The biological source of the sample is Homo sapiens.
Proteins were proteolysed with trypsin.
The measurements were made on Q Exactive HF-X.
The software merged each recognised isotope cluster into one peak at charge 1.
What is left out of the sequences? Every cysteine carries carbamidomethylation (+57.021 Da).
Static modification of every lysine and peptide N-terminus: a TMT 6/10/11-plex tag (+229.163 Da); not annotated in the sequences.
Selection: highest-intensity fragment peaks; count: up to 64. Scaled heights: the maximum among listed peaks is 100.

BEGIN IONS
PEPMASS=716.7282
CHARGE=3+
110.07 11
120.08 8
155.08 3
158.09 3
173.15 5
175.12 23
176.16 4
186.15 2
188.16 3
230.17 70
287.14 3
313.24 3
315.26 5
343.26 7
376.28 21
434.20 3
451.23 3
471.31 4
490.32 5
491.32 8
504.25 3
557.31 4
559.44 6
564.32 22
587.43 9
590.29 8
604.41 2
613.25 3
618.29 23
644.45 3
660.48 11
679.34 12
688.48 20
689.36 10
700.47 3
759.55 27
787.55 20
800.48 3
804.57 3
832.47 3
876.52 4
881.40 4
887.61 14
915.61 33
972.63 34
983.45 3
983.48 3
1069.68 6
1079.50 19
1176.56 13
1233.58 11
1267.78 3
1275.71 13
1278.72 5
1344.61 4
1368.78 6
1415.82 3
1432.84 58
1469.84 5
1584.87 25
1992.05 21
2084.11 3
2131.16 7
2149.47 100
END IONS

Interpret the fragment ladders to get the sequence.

Precursor m/z 716.7282 at 3+ works out to 2147.163 Da neutral mass.

The y ladder begins at 19.018 (water plus a proton) and is read from the C-terminus:
y1 175.12: +156.10 = R
y3 451.23: +276.11 = tentatively E + F, order unknown
y4 564.32: +113.09 = L/I
y5 679.34: +115.02 = D
y7 881.40: +202.06 = tentatively A + M, or D + S, order unknown
y9 1079.50: +198.10 = tentatively P + T, order unknown
y10 1176.56: +97.06 = P
y11 1233.58: +57.02 = G
Whole peptide (MH+) minus the last y ion: 914.59 = residues not identified by this step

b series from the N-terminal end, starting value H+ (1.007):
b1 587.43: +586.42 = K(+229.16) with the terminal +229.16
b2 688.48: +101.05 = T
b3 787.55: +99.07 = V
b4 915.61: +128.06 = Q
b5 972.63: +57.02 = G
b6 1069.68: +97.05 = P
b8 1267.78: +198.10 = tentatively P + T, order unknown
b10 1469.84: +202.06 = tentatively A + M, or D + S, order unknown
b11 1584.87: +115.03 = D

Combined: KTVQGP<gap 198.10><gap 202.06>DL<gap 276.11>R. These steps give only the mass of each gap. Read L as L or I.

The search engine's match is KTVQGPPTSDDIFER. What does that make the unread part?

The gap of 198.10 is PT, calculated 198.100.
The gap of 202.06 is SD, calculated 202.059.
The gap of 276.11 is FE, calculated 276.111.
The peptide's calculated mass is 2147.163 Da.

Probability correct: 99%
Identified fragments: imm. F (120.08) | internal-GP (155.08) | y1-17 (158.09) | y1 (175.12) | cleaved tag (230.17) | y2-17 (287.14) | y3-17 (434.20) | y3 (451.23) | a1 (559.44) | y4 (564.32) | b1 (587.43) | internal-PPTSDD (613.25) | a2 (660.48) | y5 (679.34) | b2 (688.48) | a3 (759.55) | b3 (787.55) | y7 (881.40) | a4 (887.61) | b4 (915.61) | b5 (972.63) | b6 (1069.68) | y9 (1079.50) | y10 (1176.56) | y11 (1233.58) | b8 (1267.78) | y12-17 (1344.61) | b10 (1469.84) | b11 (1584.87)